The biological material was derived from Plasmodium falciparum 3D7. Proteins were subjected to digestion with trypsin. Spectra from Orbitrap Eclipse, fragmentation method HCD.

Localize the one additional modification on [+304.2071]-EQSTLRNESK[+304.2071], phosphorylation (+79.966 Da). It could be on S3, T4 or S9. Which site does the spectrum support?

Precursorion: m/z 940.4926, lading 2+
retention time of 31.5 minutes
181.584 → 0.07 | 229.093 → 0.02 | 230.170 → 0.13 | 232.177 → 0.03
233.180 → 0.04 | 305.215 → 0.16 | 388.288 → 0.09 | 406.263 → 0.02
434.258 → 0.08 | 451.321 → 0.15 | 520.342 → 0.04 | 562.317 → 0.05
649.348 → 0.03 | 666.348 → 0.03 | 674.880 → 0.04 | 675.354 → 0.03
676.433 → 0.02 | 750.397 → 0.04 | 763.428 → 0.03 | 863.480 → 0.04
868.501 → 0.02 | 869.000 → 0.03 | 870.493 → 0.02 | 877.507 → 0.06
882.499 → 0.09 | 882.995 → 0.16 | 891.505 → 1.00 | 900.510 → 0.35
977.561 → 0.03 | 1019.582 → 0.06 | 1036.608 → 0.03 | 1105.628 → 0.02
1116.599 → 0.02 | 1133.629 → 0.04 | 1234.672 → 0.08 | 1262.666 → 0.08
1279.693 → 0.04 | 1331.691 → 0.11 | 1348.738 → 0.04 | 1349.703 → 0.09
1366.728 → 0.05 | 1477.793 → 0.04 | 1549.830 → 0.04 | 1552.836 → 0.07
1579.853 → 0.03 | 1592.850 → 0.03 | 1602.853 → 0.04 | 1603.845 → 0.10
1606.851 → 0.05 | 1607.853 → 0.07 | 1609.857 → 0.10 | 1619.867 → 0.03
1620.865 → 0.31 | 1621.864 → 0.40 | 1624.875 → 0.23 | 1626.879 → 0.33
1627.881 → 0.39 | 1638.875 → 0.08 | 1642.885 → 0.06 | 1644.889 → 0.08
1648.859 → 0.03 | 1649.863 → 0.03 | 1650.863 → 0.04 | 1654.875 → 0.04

Answer: S9 ([+304.2071]-EQSTLRNES[+79.9663]K[+304.2071]). The site that agrees with b4 at 750.397, b6 at 1019.582 and b8 at 1262.666 is S9 and not T4. Take b4 at 750.397, b6 at 1019.582 and b8 at 1262.666: this evidence fits S9 and not S3.

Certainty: firm, 99%
Fragment ions:
m/z 305.215: intact tag
m/z 406.263: a1
m/z 434.258: b1
m/z 451.321: y1
m/z 520.342: y2-H3PO4
m/z 562.317: b2
m/z 649.348: b3
m/z 666.348: b9-H3PO4++
m/z 674.880: y9-H3PO4++
m/z 750.397: b4
m/z 763.428: y4-H3PO4
m/z 863.480: b5
m/z 891.505: precursor-H3PO4++
m/z 1019.582: b6
m/z 1105.628: a7
m/z 1116.599: b7-NH3
m/z 1133.629: b7
m/z 1234.672: a8
m/z 1262.666: b8
m/z 1331.691: b9-H3PO4